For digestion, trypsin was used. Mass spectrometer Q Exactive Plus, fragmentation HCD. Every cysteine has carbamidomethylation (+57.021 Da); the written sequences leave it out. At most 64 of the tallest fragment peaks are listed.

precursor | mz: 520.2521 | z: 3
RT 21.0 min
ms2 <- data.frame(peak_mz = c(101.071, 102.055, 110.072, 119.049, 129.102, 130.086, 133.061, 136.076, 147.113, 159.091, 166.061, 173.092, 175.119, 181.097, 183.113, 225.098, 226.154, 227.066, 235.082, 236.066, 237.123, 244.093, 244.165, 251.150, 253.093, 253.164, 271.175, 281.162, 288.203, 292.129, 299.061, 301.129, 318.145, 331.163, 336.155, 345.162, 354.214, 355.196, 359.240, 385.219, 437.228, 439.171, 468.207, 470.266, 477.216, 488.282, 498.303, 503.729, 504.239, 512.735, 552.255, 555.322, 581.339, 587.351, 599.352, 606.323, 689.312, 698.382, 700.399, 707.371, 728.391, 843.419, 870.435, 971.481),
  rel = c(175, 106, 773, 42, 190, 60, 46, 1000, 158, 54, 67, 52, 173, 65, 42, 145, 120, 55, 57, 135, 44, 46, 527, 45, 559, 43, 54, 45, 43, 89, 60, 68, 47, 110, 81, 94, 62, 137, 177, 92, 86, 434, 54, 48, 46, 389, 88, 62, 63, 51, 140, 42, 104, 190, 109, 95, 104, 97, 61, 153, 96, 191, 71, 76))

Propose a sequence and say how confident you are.
DHWIHYTAYQPK (high, 98%)

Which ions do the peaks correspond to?
ion	m/z
y(1)	147.113
y(2)	244.165
y(5)	606.323
y(6)	707.371
y(7)	870.435
b(2)	253.093
b(3)	439.171
b(4)	552.255
b(5)	689.312
b(5)++	345.162
b(7)++	477.216
b(8)++	512.735
y(1)-H2O	129.102
y(1)-NH3	130.086
y(2)-H2O	226.154
y(3)-H2O	354.214
y(3)-NH3	355.196
b(2)-H2O	235.082
b(5)-H2O++	336.155
b(7)-H2O++	468.207
b(8)-H2O++	503.729
a(2)	225.098
TA internal	173.092
IH internal	251.150
YQ internal	292.129
HY internal	301.129
HWI internal	437.228
imm. Q	101.071
imm. H	110.072
imm. Y	136.076
imm. W	159.091
Likely also present: IRDLTEDQVEAIR/3 at m/z 519.94, with y(1) 175.119, y(2) 288.203, y(3) 359.240, b(3) 385.219, y(4) 488.282, b(4) 498.303, y(5) 587.351, b(5) 599.352, b(6) 728.391, b(7) 843.419, b(8) 971.481